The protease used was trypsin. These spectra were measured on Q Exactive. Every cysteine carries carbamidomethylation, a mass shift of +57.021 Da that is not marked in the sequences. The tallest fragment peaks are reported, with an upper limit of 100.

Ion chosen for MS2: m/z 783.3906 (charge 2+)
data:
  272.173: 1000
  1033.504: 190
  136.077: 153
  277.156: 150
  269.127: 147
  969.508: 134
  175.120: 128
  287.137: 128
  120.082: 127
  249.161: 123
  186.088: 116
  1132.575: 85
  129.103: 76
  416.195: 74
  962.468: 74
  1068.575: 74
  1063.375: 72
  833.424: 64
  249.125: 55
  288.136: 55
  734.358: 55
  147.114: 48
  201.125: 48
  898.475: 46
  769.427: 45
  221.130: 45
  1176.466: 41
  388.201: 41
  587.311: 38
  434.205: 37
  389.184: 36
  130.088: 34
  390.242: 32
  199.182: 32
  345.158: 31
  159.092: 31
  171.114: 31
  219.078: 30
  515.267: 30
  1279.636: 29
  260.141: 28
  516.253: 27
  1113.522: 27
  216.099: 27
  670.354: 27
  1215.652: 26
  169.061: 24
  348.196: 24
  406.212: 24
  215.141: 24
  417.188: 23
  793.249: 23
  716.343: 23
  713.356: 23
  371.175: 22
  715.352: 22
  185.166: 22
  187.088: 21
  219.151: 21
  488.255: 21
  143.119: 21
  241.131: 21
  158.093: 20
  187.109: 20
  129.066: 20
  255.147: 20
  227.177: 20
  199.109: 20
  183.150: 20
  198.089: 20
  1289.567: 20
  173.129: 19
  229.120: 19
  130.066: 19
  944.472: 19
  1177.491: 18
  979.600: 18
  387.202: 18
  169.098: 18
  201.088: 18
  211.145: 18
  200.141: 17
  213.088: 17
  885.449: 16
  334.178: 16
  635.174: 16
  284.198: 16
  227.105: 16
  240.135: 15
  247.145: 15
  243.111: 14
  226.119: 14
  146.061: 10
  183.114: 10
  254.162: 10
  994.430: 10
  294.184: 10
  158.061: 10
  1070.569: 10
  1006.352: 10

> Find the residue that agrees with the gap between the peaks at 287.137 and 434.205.
The match is phenylalanine (F): gap 147.068, residue mass 147.068.

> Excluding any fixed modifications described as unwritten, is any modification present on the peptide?
Yes. Present: oxidation on M9.

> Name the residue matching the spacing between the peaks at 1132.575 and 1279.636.
The residue matching the gap of 147.061 is phenylalanine (F), residue mass 147.068.

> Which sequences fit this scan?
1. ANTFVAEVM[Oxidation]SLDPR - 0.99

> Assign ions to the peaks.
120.082: F immonium | 143.119: int(VA-CO) | 158.093: a2 | 169.061: b2-NH3 | 171.114: int(VA) | 173.129: int(SL-CO) | 175.120: y1 | 183.114: int(SL-H2O) | 186.088: b2 | 198.089: int(NT-H2O) | 201.088: int(AE) | 201.125: int(SL) | 213.088: int(DP) | 216.099: int(NT) | 219.151: int(FV-CO) | 221.130: int(TF-CO) | 229.120: int(EV) | 247.145: int(FV) | 249.125: int(TF) | 254.162: y2-H2O | 255.147: y2-NH3 | 269.127: b3-H2O | 272.173: y2 | 287.137: b3 | 348.196: int(TFV) | 387.202: y3 | 406.212: a4 | 416.195: b4-H2O | 434.205: b4 | 515.267: b5-H2O | 516.253: b5-NH3 | 670.354: y6-CH4SO | 715.352: b7-H2O | 716.343: y6-H2O | 734.358: y6 | 769.427: y7-CH4SO | 833.424: y7 | 962.468: y8 | 969.508: y9-CH4SO | 1033.504: y9 | 1068.575: y10-CH4SO | 1132.575: y10 | 1215.652: y11-CH4SO | 1279.636: y11

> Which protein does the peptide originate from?
Malate dehydrogenase 1, peroxisomal (PMDH1, O82399), residues 195 to 208 (shared; other genes: 1).